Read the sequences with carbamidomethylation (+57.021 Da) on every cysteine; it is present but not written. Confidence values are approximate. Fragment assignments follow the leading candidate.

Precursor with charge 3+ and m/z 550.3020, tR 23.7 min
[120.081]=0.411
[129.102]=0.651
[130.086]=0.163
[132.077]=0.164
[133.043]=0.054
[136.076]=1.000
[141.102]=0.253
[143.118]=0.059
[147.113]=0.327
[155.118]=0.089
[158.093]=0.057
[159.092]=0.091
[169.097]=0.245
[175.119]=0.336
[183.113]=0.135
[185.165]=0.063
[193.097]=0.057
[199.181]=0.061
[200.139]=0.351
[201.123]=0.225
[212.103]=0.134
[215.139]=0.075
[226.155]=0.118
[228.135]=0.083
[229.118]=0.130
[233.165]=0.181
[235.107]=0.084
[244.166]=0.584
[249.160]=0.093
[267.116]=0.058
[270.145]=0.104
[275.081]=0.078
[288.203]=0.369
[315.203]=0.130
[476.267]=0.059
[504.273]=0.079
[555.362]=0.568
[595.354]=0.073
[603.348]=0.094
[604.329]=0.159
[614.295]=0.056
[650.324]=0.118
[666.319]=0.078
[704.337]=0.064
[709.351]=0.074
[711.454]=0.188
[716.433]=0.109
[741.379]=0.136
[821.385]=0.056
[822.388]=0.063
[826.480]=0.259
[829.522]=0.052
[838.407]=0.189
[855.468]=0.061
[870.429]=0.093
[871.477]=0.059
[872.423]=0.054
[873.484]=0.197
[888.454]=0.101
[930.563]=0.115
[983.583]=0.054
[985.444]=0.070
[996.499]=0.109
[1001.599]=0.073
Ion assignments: y1 +K at 147.113, y2 +P at 244.166, y3 +A at 315.203, y9 at 983.583, b2 +KA at 200.139, b6 at 666.319, y1-H2O at 129.102, y1-NH3 at 130.086, y2-H2O at 226.155, b2-NH3 at 183.113
Leading candidate: KAEEAHLDLVEVAPK
Reliability: 0.90
Modifications: none
Theoretical neutral mass: 1647.8832 Da
Mass error: +0.6 ppm
Bond coverage: 5 of 14
Observed mass: 1647.884 Da
Residues the ladder does not order: K1-A2, E3-H6, L7-V12

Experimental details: enzyme=trypsin. Instrument: Q Exactive HF, HCD.